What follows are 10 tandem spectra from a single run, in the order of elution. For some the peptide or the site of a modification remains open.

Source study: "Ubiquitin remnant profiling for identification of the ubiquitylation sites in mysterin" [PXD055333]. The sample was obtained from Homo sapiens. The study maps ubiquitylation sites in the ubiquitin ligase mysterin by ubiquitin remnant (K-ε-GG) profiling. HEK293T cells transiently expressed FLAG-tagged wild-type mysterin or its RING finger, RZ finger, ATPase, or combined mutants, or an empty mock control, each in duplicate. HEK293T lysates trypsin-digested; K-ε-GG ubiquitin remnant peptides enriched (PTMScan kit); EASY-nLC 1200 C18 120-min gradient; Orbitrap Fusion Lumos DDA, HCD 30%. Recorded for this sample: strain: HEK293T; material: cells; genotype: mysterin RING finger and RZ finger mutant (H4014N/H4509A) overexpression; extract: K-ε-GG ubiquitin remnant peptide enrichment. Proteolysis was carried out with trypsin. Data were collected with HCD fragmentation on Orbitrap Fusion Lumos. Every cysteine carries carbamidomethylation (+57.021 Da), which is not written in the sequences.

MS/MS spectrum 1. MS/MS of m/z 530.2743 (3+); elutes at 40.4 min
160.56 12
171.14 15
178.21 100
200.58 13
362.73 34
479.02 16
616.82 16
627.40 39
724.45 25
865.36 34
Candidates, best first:
1. KFSAGGDSDPPLK(gg)R (possible)
Ions assigned:
627.40	y4
724.45	y5
362.73	y5(2+)
865.36	b9

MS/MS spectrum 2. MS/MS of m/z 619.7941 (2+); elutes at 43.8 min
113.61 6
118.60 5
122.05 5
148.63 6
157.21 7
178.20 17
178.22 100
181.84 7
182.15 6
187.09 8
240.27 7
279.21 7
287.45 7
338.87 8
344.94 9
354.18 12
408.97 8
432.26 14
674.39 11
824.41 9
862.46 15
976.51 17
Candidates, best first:
1. MMNGMK(gg)LSGR (probable)
Intensity explained: 20% | Taxon: Homo sapiens | Residues whose order the peaks leave open: G4-M5, L7-R10
Ions assigned:
432.26	y4
674.39	y5
862.46	y7
976.51	y8

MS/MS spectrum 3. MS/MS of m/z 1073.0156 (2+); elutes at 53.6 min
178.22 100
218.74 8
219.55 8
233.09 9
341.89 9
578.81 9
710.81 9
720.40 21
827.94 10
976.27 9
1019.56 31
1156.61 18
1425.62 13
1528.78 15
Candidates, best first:
1. (ac)-SEGDSVGESVHGK(gg)PSVVYR (possible)
Ions assigned:
720.40	y6
1019.56	y8
1156.61	y9
578.81	y9(2+)
1528.78	y13
1425.62	b13

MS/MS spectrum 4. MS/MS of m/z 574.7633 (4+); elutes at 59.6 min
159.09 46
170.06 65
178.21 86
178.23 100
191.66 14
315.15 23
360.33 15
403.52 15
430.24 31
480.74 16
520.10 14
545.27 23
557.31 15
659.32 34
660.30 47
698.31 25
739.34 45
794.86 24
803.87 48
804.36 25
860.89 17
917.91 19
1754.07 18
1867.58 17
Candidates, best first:
1. WQFDIECDK(gg)TAKDDSAPR (probable)
2. WQFDIECDKTAK(gg)DDSAPR (unlikely)
Same sequence; the site is what is uncertain.
Intensity explained: 46% | Taxon: Homo sapiens | Residues whose order the peaks leave open: W1-Q2, D4-I5, D8-K9, T10-K12, S15-R18
Ions assigned under the best match:
430.24	y4
545.27	y5
660.30	y6
480.74	y9(2+)
659.32	y11(2+)
739.34	y12(2+)
803.87	y13(2+)
917.91	y15(2+)
315.15	b2
794.86	y13-H2O(2+)
159.09	imm(W)

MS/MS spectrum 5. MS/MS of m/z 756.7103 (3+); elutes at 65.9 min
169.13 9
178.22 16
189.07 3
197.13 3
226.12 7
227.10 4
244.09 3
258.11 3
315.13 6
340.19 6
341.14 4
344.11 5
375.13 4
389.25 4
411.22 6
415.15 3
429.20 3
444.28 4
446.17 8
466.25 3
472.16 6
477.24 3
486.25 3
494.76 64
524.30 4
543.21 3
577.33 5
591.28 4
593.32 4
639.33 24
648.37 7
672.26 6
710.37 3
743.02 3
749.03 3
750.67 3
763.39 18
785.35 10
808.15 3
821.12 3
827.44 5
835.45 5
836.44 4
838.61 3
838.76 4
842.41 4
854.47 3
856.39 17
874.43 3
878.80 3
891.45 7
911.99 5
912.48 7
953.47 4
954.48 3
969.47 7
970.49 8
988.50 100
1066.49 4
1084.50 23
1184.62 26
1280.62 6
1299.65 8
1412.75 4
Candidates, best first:
1. MGGEAPELALDPVPQDASTK(gg)K (confident)
Intensity explained: 76% | Taxon: Homo sapiens | Residues whose order the peaks leave open: M1-G2, G3-E4, P6-E7, P12-V13, S18-T19, K20-K21
Ions assigned:
389.25	y2
577.33	y4
648.37	y5
763.39	y6
891.45	y7
988.50	y8
494.76	y8(2+)
1184.62	y10
1299.65	y11
911.99	y16(2+)
189.07	b2
375.13	b4
446.17	b5
672.26	b7
785.35	b8
856.39	b9
969.47	b10
1084.50	b11
1280.62	b13
874.43	y7-NH3
486.25	y8-NH3(2+)
1066.49	b11-H2O
169.13	internal PV-CO
197.13	internal PV
226.12	internal PQ
227.10	internal PE
244.09	internal QD
258.11	internal GEA
315.13	internal QDA
340.19	internal PEL
341.14	internal PQD
411.22	internal APEL
639.33	internal PELALD

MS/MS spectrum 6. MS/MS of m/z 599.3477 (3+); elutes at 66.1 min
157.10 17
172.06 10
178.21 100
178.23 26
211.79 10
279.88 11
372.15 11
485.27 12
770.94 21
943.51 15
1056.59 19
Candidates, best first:
1. GVVGGVTGIITK(gg)PVEGAK (possible)
2. GVVGGVTGIITKPVEGAK(gg) (unlikely)
Same sequence; the site is what is uncertain.
Ions assigned under the best match:
943.51	y8
1056.59	y9
770.94	y15(2+)
157.10	b2
485.27	y5-H2O

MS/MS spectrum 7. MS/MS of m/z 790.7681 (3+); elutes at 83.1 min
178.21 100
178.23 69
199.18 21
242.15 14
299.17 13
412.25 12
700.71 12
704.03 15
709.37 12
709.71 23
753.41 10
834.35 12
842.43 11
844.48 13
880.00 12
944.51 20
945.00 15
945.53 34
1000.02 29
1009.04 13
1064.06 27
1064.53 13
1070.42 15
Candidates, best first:
1. LLQQEEEIK(gg)SLTAEIDRLK (possible)
Ions assigned:
844.48	y7
945.53	y8
880.00	y14(2+)
944.51	y15(2+)
1000.02	y16-NH3(2+)
1064.06	y17-NH3(2+)
199.18	a2

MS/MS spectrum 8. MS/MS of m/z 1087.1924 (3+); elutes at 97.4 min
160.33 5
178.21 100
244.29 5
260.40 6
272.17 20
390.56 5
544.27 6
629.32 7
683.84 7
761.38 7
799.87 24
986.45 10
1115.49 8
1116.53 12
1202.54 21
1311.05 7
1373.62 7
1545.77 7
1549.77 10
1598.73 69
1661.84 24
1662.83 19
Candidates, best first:
1. KFYLCLFSGPSTFIPEGLSENQDEVEPR (probable)
Intensity explained: 50% | Taxon: Homo sapiens | Residues whose order the peaks leave open: K1-G9, P10-I14, P15-L18, N21-D23, E24-E26, P27-R28
Ions assigned:
272.17	y2
629.32	y5
986.45	y8
1115.49	y9
1202.54	y10
1598.73	y14
799.87	y14(2+)
1116.53	b9
1661.84	b14

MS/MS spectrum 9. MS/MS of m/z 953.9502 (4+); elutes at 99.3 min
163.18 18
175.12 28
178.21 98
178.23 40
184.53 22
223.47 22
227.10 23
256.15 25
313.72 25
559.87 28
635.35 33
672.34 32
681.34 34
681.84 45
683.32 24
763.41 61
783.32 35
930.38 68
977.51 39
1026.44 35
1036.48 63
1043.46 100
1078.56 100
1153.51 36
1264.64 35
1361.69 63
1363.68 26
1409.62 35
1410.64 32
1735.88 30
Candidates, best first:
1. QVHCEEFIPEFEK(gg)QYPEFPWTDVQAEIFR (probable)
Intensity explained: 61% | Taxon: Homo sapiens | Residues whose order the peaks leave open: Q1-E6, P9-F18, D22-V23, A25-F28
Ions assigned:
175.12	y1
635.35	y5
763.41	y6
977.51	y8
1078.56	y9
1264.64	y10
1361.69	y11
681.34	y11(2+)
783.32	b6
930.38	b7
1043.46	b8
672.34	y11-H2O(2+)
1026.44	b8-NH3
1409.62	b21-H2O(2+)
227.10	internal PE
681.84	y11(2+) 13C

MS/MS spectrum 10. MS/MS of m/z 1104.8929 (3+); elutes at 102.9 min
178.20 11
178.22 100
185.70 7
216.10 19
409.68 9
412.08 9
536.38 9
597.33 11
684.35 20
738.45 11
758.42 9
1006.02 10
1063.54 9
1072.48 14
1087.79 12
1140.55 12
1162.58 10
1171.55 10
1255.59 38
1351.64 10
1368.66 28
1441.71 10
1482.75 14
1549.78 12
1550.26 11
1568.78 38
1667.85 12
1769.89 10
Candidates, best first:
1. SQGCSEQVLTVLK(gg)TVSLLDENNVSSYLSK (probable)
Intensity explained: 47% | Taxon: Homo sapiens | Residues whose order the peaks leave open: S1-Q2, G3-L12, K13-T14, S16-L17, E20-V23, S25-K29
Ions assigned:
597.33	y5
684.35	y6
1140.55	y10
1255.59	y11
1368.66	y12
1568.78	y14
1667.85	y15
1006.02	y17(2+)
216.10	b2
1351.64	y12-NH3
1072.48	b10-H2O
1171.55	b11-H2O